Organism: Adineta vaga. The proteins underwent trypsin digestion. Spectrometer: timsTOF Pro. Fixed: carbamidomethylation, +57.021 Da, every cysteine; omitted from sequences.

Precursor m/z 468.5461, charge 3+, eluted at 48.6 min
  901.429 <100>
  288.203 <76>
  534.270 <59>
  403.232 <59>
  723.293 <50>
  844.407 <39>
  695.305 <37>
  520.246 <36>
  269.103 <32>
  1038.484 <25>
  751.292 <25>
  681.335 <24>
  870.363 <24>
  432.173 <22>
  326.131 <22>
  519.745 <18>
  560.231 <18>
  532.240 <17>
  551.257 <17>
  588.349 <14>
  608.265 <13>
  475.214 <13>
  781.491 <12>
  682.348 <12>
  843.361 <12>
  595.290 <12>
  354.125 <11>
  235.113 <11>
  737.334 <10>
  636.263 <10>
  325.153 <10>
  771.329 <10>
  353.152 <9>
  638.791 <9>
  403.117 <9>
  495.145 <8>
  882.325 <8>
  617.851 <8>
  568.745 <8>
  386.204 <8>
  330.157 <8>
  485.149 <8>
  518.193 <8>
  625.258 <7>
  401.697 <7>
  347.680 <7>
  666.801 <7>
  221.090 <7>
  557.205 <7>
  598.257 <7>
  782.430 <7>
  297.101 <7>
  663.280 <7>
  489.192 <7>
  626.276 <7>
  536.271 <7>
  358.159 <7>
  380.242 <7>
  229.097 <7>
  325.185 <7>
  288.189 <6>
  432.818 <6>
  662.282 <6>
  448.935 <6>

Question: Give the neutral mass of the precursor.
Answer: 1402.616 Da, the result of (m/z minus 1.00728) times 3.

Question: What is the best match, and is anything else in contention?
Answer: AYMHGYFMDIR
Estimated confidence: 0.99
Alternatives: none close

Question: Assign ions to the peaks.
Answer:
901.429  y(7)
288.203  y(2)
534.270  y(4)
403.232  y(3)
723.293  b(6)
844.407  y(6)
1038.484  y(8)
681.335  y(5)
870.363  b(7)
432.173  int YMH
326.131  int MHG
519.745  y(8)^2+
560.231  b(5)
386.204  y(3)-17
666.801  y(10)^2+
557.205  int YFMD
489.192  int YMHG